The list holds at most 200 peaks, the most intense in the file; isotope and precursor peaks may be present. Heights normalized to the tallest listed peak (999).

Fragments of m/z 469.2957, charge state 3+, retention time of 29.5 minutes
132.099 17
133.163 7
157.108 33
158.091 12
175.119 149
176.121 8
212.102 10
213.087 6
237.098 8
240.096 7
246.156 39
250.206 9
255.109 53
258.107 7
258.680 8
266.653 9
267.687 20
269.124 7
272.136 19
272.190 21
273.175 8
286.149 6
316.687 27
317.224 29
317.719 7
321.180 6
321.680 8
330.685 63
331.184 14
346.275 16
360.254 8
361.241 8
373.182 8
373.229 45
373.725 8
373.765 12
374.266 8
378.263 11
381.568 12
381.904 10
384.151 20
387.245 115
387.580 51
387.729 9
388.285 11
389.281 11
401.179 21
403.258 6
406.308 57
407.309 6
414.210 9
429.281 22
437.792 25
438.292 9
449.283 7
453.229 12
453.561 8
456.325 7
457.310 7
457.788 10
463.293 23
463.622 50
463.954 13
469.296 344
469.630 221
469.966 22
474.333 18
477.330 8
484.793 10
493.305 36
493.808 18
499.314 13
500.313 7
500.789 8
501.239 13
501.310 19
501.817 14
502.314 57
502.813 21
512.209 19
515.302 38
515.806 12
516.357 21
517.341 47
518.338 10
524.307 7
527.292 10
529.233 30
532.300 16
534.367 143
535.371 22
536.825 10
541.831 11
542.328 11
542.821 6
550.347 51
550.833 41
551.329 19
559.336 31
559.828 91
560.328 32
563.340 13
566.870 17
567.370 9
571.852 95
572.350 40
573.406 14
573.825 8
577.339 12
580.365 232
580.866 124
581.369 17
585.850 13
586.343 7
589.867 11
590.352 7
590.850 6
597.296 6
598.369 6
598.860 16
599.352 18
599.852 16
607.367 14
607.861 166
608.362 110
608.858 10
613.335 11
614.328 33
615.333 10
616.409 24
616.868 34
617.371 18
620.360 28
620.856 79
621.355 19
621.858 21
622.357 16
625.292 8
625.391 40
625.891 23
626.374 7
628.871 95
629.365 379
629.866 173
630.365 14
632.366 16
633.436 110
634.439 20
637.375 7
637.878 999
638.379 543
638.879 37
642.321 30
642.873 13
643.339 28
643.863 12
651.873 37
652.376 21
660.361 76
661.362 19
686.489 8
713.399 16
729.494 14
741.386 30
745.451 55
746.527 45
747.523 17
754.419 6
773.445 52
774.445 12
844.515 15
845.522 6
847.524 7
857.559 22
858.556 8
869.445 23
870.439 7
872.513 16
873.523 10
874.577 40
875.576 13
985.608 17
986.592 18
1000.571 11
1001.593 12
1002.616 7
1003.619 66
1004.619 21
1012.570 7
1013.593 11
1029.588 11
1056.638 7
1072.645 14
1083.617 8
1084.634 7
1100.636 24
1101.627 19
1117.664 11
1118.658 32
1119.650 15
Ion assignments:
* 175.119 = y_1 +R
* 246.156 = y_2 +A
* 406.308 = y_3 +K(me2+4)
* 534.367 = y_4 +Q
* 267.687 = y_4++
* 633.436 = y_5 +V
* 317.224 = y_5++
* 373.765 = y_6++ +L
* 874.577 = y_7 +Q
* 437.792 = y_7++
* 1003.619 = y_8 +E
* 502.314 = y_8++
* 580.365 = y_9++ +R
* 387.245 = y_9+++
* 637.878 = y_10++ +D
* 403.258 = b_3 +(me2+4)-VDR
* 532.300 = b_4 +E
* 266.653 = b_4++
* 660.361 = b_5 +Q
* 330.685 = b_5++
* 773.445 = b_6 +L
* 872.513 = b_7 +V
* 1000.571 = b_8 +Q
* 500.789 = b_8++
* 157.108 = y_1-H2O
* 158.091 = y_1-NH3
* 389.281 = y_3-NH3
* 516.357 = y_4-H2O
* 517.341 = y_4-NH3
* 616.409 = y_5-NH3
* 729.494 = y_6-NH3
* 857.559 = y_7-NH3
* 429.281 = y_7-NH3++
* 985.608 = y_8-H2O
* 986.592 = y_8-NH3
* 493.305 = y_8-H2O++
* 628.871 = y_10-H2O++
* 629.365 = y_10-NH3++
* 643.339 = b_5-NH3
* 321.680 = b_5-H2O++
* 632.366 = a_5
* 745.451 = a_6
* 844.515 = a_7
* 463.293 = parent-H2O+++
* 463.622 = parent-NH3+++
* 469.296 = parent+++
* 240.096 = internal EQ-H2O
* 258.107 = internal EQ
* 272.136 = internal DR
* 286.149 = internal RE
* 360.254 = internal QK(me2+4)A
* 388.285 = internal VQK(me2+4)
* 401.179 = internal DRE
* 414.210 = internal REQ
* 527.292 = internal REQL
* 529.233 = internal DREQ
* 176.121 = y_1 isotope
* 331.184 = b_5++ isotope
* 374.266 = y_6++ isotope
* 387.580 = y_9+++ isotope
* 407.309 = y_3 isotope
* 438.292 = y_7++ isotope
* 463.954 = parent-NH3+++ isotope
* 469.630 = parent+++ isotope
* 469.966 = parent+++ 2nd isotope
* 493.808 = y_8-H2O++ isotope
* 502.813 = y_8++ isotope
* 535.371 = y_4 isotope
* 580.866 = y_9++ isotope
* 581.369 = y_9++ 2nd isotope
* 629.866 = y_10-NH3++ isotope
* 630.365 = y_10-NH3++ 2nd isotope
* 634.439 = y_5 isotope
* 638.379 = y_10++ isotope
* 638.879 = y_10++ 2nd isotope
* 661.362 = b_5 isotope
* 774.445 = b_6 isotope
* 845.522 = a_7 isotope
* 858.556 = y_7-NH3 isotope
* 873.523 = b_7 isotope
* 875.576 = y_7 isotope
* 1004.619 = y_8 isotope
Candidate sequences:
1. (me2+4)-VDREQLVQK(me2+4)AR - 90%
PTMs: a deuterated dimethyl label on the N-terminus and a deuterated dimethyl label on K9
Bonds covered: 10 of 10
Source protein: 14-3-3 protein gamma (Ywhag, P61982)
Residues: 2-12
Species: Mus musculus

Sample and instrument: Derived from Mus musculus. The sample: strain: C57BL/6; material: primary cortical neurons (embryonic, 7 days in vitro); medium: neurobasal medium with B27; extract: N-terminal peptide enrichment (TAILS); fraction: fraction 2. Enzymatic digestion was performed using trypsin. The instrument in this experiment was LTQ Orbitrap; ions were fragmented by HCD.